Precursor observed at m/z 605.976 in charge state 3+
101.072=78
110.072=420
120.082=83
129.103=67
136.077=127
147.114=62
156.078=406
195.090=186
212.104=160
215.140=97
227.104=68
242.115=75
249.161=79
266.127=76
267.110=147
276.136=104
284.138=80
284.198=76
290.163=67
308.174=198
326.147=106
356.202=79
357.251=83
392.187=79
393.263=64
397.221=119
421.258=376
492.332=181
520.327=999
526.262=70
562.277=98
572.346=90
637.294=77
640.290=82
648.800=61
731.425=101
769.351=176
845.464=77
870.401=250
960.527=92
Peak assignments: y1+ +H (156.08), y2+ +Q (284.14), y3+ +L (397.22), y4+ +E (526.26), y6+ +DQ (769.35), y7+ +T (870.40), y11++ (648.80), b2+ +HG (195.09), b3+ +L (308.17), b4+ +L (421.26), b5+ +V (520.33), b7+ +PN (731.43), b8+ +N (845.46), y2-H2O+ (266.13), y2-NH3+ (267.11), y5-NH3+ (637.29), y11-NH3++ (640.29), b3-H2O+ (290.16), a4+ (393.26), a5+ (492.33), internal PN (212.10), internal GLL (284.20), internal PNN (326.15), immonium Q (101.07), immonium H (110.07)
First choice: HGLLVPNNTTDQELQH (confidence 99%)
Chemical formula: C77H122N24O27; Calculated mass: 1814.8911 Da; Cleavages seen: 12 of 15; Protein: Eukaryotic translation initiation factor 6 (EIF6, P56537); Position in protein: 68-83; Neutral mass: 1814.906 Da; Residues the ladder does not order: H1-G2, P6-N7, D11-Q12

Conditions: Sample species: Homo sapiens. The sample: method: Q Exactive, LC-MS/MS. Fragmentation by HCD.